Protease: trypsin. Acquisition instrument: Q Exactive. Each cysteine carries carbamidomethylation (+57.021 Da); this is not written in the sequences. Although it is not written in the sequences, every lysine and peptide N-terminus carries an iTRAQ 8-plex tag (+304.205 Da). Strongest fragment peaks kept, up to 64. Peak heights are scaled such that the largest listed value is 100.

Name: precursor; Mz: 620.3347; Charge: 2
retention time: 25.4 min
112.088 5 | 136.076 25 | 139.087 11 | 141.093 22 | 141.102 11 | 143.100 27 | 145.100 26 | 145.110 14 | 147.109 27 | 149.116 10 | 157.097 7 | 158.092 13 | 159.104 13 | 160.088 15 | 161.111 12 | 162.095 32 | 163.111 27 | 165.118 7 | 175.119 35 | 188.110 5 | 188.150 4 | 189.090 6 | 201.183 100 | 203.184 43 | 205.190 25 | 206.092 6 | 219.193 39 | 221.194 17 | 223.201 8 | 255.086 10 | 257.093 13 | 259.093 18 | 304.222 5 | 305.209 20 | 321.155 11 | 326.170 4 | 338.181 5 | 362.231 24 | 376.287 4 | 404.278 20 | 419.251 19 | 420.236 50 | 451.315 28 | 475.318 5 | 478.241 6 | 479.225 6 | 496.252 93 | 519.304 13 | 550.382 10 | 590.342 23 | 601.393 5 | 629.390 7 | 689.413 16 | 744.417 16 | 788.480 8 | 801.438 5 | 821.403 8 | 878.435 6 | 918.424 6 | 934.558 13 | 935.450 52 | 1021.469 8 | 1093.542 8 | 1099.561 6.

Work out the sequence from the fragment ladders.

With a charge of 2+, the precursor at m/z 620.3347 amounts to 1238.655 Da as a neutral molecule.

Start at 19.018 (water plus a proton) and follow the y series from the C-terminus:
y1 175.119: +156.101 = R
y2 338.181: +163.062 = Y
y4 496.252: +158.071 = a gap consistent with A + S, or G + T
y? 821.403: +325.151 = a gap (residues unknown)
y? 878.435: +57.032 = G
Step from the last y ion to MH+: 361.23 = G with the terminal +304.21

b ladder, starting at 1.007 for a proton, read from the N-terminus:
b1 362.231: +361.224 = G with the terminal +304.21
b2 419.251: +57.020 = G
b4 629.390: +210.139 = a gap consistent with L/I + P
b5 744.417: +115.027 = D
b6 801.438: +57.021 = G
Interval from the last b ion to the full peptide (MH+ less H2O): 420.21 = a gap (residues unknown)

Across the two ladders, b 801.438 to the complement of y 338.181: 101.05 = T

So far the sequence reads GG[210.139]DGTYR, with masses in place of the unread parts.

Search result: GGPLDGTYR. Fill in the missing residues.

The gap of 210.139 is PL, calculated 210.137.
Whole peptide: calculated 1238.656 Da, measured 1238.655.

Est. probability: 0.99
Peak assignments: 175.119 is y(1); 338.181 is y(2); 496.252 is y(4); 821.403 is y(7); 878.435 is y(8); 362.231 is b(1); 419.251 is b(2); 629.390 is b(4); 744.417 is b(5); 801.438 is b(6); 158.092 is y(1)-NH3; 321.155 is y(2)-NH3; 478.241 is y(4)-H2O; 479.225 is y(4)-NH3; 601.393 is a(4); 326.170 is int PLD; 112.088 is immonium R-NH3; 136.076 is immonium Y; 305.209 is tag ion